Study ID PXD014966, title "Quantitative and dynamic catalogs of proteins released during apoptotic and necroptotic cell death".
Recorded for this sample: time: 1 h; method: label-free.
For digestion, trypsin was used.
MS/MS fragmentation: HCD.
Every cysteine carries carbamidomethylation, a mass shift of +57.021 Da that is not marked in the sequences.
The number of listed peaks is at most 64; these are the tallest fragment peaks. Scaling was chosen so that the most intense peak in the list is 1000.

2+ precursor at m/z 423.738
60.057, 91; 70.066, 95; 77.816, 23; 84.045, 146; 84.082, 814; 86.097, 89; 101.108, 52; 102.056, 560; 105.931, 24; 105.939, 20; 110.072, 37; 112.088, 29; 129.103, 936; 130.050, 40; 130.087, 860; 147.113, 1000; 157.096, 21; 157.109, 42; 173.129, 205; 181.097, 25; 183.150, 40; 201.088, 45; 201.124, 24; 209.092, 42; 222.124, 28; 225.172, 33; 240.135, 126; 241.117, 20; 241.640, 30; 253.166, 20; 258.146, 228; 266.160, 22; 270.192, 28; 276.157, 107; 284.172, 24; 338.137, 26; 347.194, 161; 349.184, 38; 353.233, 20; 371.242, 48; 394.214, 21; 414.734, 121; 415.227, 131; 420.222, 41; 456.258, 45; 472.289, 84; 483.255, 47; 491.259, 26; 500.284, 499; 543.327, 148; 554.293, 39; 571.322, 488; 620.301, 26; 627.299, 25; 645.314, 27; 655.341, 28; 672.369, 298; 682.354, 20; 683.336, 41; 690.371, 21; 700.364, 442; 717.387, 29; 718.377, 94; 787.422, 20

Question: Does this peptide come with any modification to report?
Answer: Negative.

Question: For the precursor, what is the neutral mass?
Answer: 845.461 Da, found by subtracting 1.00728 from the m/z and multiplying the difference by 2.

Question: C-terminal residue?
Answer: Lysine, K.

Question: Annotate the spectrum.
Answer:
84.05 → Imm-E-H2O
84.08 → Imm-K-NH3
86.10 → Imm-L/I
101.11 → Imm-K
102.06 → Imm-E
112.09 → Imm-R-NH3
129.10 → y1-H2O
130.09 → y1-NH3
147.11 → y1
201.09 → internal-EA
241.64 → b4-H2O 2+
253.17 → b2-NH3
258.15 → y2-H2O
270.19 → b2
276.16 → y2
347.19 → y3
353.23 → b3-H2O
371.24 → b3
414.73 → precursor-H2O 2+
415.23 → precursor-NH3 2+
472.29 → a4
483.26 → b4-NH3
500.28 → b4
543.33 → a5
554.29 → b5-NH3
571.32 → b5
672.37 → a6
682.35 → b6-H2O
683.34 → b6-NH3
690.37 → y6
700.36 → b6

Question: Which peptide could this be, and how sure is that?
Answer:
- RITEAEK (very strong)